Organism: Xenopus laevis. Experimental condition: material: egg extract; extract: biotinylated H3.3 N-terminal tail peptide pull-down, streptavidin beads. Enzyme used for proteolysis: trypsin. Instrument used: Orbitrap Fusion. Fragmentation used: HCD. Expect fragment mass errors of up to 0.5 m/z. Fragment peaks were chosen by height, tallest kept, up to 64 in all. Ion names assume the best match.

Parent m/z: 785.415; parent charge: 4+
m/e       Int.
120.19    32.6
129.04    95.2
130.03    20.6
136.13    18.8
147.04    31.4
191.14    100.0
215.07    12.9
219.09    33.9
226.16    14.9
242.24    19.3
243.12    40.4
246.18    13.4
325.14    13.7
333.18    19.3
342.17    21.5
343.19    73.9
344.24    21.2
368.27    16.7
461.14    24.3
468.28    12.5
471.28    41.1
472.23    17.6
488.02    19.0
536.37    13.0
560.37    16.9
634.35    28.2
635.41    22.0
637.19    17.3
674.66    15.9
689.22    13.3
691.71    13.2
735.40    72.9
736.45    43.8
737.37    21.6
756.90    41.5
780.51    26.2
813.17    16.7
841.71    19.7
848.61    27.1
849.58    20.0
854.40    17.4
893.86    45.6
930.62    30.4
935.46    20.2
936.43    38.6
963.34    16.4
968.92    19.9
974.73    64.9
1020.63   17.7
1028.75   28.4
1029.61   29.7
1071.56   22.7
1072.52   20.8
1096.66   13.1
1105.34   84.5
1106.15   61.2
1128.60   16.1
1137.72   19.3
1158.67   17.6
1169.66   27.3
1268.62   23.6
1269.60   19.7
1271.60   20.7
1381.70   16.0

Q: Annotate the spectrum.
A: 191.14 is a2; 129.04 is y1-H2O; 1105.34 is y19 2+; 343.19 is y3; 735.40 is y6; 893.86 is y23 3+; 736.45 is y6 isotope; 471.28 is y4; 936.43 is b16 2+ or y24 3+; 219.09 is b2; 120.19 is F immonium; 147.04 is y1; 634.35 is y5; 848.61 is y7; 461.14 is b4; 1268.62 is y11; 935.46 is y8; 841.71 is y14 2+; 333.18 is b3; 136.13 is Y immonium; 472.23 is y4 isotope; 560.37 is b5; 368.27 is y6 2+; 1128.60 is a10; 1381.70 is y12; 325.14 is y3-H2O; 246.18 is y2; 689.22 is b6; 468.28 is y8 2+

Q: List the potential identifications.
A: AFNQVEIKPEMIGHYLGEFSITYKPVK (0.99)

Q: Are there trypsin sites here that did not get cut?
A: No missed cleavages.